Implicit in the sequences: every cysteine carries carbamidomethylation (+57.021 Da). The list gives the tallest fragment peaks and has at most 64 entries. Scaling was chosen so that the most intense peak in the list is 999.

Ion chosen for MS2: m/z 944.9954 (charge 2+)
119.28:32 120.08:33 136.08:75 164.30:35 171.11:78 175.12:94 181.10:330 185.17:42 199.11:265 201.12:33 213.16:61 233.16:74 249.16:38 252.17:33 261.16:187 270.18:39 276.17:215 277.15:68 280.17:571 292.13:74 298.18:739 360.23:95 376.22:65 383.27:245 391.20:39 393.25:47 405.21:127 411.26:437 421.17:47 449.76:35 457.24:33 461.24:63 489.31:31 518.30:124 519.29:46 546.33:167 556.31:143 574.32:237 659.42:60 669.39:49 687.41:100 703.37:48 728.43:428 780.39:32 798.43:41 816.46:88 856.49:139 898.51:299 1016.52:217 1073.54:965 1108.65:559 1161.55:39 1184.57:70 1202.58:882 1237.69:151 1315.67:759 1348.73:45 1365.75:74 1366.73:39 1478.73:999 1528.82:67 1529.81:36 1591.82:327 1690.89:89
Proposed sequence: PTVIYLEGCQPILETR [0.99]
Chemical formula: C84H137N21O26S | Monoisotopic mass: 1887.9764 Da | Precursor error: -0.1 ppm | Share of listed intensity explained: 81% | Backbone bonds with an ion: 13 of 15 | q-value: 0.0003 | Protein: Tetraspanin (cd63, Q6P2T9) | Precursor neutral mass: 1887.976 Da
Assignments: {"y1+": 175.12, "y2+": 276.17, "y3+": 405.21, "y4+": 518.30, "y6+": 728.43, "y7+": 856.49, "y8+": 1016.52, "y9+": 1073.54, "y10+": 1202.58, "y11+": 1315.67, "y12+": 1478.73, "y13+": 1591.82, "y14+": 1690.89, "b2+": 199.11, "b3+": 298.18, "b4+": 411.26, "b5+": 574.32, "b6+": 687.41, "b7+": 816.46, "b10+": 1161.55, "y10-H2O+": 1184.57, "b2-H2O+": 181.10, "b3-H2O+": 280.17, "b4-H2O+": 393.25, "b5-H2O+": 556.31, "b6-H2O+": 669.39, "a2+": 171.11, "a3+": 270.18, "a4+": 383.27, "a5+": 546.33, "a6+": 659.42, "int(VI-CO)": 185.17, "int(TV)": 201.12, "int(VI)": 213.16, "int(IY-CO)": 249.16, "int(IY)": 277.15, "int(VIY)": 376.22, "int(VIYL)": 489.31, "int(IYLE)": 519.29, "Y immonium": 136.08}

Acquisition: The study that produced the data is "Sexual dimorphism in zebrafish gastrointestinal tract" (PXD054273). The analysed material came from Danio rerio. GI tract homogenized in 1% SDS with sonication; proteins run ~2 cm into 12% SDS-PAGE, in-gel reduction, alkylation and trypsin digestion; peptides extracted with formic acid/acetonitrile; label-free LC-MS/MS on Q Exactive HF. The sample: material: gastrointestinal tract. The digest was prepared with trypsin. How were the spectra acquired? On Q Exactive HF, using HCD.